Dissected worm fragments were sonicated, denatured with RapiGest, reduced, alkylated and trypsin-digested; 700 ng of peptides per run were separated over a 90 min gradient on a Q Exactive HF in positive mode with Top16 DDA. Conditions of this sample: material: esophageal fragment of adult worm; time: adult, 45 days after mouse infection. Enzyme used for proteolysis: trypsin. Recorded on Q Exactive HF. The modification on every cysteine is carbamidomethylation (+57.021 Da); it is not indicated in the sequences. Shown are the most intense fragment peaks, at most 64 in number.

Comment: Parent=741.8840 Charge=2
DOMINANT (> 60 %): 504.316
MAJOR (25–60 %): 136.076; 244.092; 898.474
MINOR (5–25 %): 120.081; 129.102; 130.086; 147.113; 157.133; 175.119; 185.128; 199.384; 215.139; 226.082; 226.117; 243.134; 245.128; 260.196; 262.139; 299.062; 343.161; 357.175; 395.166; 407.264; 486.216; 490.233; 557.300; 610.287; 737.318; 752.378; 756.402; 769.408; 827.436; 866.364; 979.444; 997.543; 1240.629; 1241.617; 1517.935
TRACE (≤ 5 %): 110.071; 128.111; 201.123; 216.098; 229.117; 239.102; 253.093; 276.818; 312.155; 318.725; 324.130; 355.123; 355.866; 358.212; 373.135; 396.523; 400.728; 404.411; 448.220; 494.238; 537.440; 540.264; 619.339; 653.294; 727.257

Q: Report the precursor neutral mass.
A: Neutral mass: 1481.753 Da; formula: (m/z − 1.00728) × 2.

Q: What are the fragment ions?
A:
| m/z | ion |
|---|---|
| 504.316 | y4 |
| 898.474 | y8 |
| 244.092 | int. EN |
| 260.196 | y2 |
| 979.444 | b9 |
| 215.139 | a2 |
| 147.113 | y1 |
| 756.402 | y6 |
| 997.543 | y9 |
| 245.128 | int. PF |
| 395.166 | int. AAHD |
| 827.436 | y7 |
| 243.134 | b2 |
| 130.086 | y1-NH3 |
| 129.102 | y1-H2O |
| 226.082 | int. EN-H2O |
| 343.161 | int. NEV |
| 357.175 | b3 |
| 486.216 | b4 |
| 1240.629 | y11 |
| 120.081 | Imm-F |
| 407.264 | y3 |
| 373.135 | int. ENE |
| 110.071 | Imm-H |
| 355.123 | int. ENE-H2O |
| 358.212 | int. PFI |
| 619.339 | y5 |
| 216.098 | int. EN-CO |
| 253.093 | int. HD |
| 229.117 | int. EV |
| 324.130 | int. AHD |
| 201.123 | int. EV-CO |

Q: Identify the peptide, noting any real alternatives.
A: IENEVAAHDPFIK
Posterior probability: 99%